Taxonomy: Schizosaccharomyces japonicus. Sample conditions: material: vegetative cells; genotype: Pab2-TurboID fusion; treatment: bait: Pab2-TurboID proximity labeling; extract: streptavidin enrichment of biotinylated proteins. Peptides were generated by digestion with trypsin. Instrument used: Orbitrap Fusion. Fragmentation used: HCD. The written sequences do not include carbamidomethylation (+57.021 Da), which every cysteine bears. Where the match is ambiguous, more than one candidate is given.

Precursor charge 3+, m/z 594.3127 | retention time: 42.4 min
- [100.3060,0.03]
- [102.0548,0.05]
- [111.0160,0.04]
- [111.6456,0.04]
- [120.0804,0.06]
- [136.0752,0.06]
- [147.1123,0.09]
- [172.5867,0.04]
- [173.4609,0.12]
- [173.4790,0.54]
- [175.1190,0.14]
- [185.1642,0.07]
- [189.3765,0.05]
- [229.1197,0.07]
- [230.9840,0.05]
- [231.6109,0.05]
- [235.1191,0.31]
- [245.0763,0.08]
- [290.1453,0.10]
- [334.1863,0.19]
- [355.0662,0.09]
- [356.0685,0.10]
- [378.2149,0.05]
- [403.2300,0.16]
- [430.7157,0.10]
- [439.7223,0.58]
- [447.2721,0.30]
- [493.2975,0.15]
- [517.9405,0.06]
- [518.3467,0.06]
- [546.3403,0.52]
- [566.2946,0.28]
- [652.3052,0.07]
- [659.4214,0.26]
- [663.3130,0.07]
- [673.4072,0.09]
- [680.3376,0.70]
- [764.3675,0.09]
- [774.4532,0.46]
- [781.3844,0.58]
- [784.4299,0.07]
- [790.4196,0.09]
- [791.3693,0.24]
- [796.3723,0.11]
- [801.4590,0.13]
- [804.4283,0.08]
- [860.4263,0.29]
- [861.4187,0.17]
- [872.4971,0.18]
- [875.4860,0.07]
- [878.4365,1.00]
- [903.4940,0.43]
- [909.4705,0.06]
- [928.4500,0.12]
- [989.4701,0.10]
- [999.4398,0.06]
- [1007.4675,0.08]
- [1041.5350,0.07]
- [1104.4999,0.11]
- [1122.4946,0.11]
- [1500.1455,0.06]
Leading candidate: PHVIVLDEPTNYLDR (confident)
PTMs: none
Formula: C80H125N21O25
Mass error: +0.4 ppm
Intensity explained: 68%
Backbone bonds with an ion: 13 of 14
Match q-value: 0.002
From protein: Elongation factor 3 (tef3, B6K119)
Observed mass: 1779.916 Da
Residues the ladder does not order: P1-H2
Assigned peaks: y1 +R at 175.1190, y2 +D at 290.1453, y3 +L at 403.2300, y4 +Y at 566.2946, y5 +N at 680.3376, y6 +T at 781.3844, y7 +P at 878.4365, y7^2 at 439.7223, b2 +PH at 235.1191, b3 +V at 334.1863, b4 +I at 447.2721, b5 +V at 546.3403, b6 +L at 659.4214, b7 +D at 774.4532, b8 +E at 903.4940, y5-17 at 663.3130, y7-18 at 860.4263, y7-17 at 861.4187, y7-18^2 at 430.7157, y8-18 at 989.4701, y9-18 at 1104.4999, a5 at 518.3467, LD internal at 229.1197, DE internal at 245.0763, imm. E at 102.0548, imm. Y at 136.0752